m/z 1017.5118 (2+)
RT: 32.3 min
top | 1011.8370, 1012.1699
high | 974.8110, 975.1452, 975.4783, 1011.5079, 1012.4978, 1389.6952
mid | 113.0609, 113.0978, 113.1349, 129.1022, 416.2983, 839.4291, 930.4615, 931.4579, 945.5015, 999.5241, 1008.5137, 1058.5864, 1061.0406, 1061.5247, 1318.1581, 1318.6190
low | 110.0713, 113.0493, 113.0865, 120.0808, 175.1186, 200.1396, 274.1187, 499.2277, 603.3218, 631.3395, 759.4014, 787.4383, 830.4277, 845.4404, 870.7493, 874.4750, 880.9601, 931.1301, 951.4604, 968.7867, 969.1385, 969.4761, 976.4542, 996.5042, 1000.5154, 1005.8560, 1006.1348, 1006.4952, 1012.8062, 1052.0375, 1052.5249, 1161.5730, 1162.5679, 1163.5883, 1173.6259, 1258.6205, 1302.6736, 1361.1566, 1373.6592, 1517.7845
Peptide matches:
1. SWATAKSEDLASAIAQSAAR - fairly high
Precursor error: -4.3 ppm; Intensity explained: 19%; Bonds covered: 13 of 19; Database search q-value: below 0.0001; From protein: Peptidase M16 domain protein (Amuc_0576, B2UPD6); Protein's organism: Akkermansia muciniphila; Neutral mass: 2033.009 Da; Residues whose order the peaks leave open: S1-W2, T4-A5, A15-A19
Peak identities:
175.1186,y1
274.1187,b2
499.2277,b5-H2O
603.3218,y6
759.4014,y15++
787.4383,y8
845.4404,y17++
874.4750,y9
880.9601,y18++
930.4615,b19++
945.5015,y10
976.4542,b9
1008.5137,precursor-H2O++
1058.5864,y11
1173.6259,y12
1302.6736,y13
1318.6190,b13
1389.6952,y14
1517.7845,y15

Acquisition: The sample under study is from Akkermansia muciniphila ATCC BAA-835. Conditions of this sample: strain: MucT (ATCC BAA-835); material: cells; medium: basal medium; treatment: vehicle control; time: 21 h. The proteins were cleaved with trypsin. MS/MS on Orbitrap Exploris 480, fragmentation by HCD.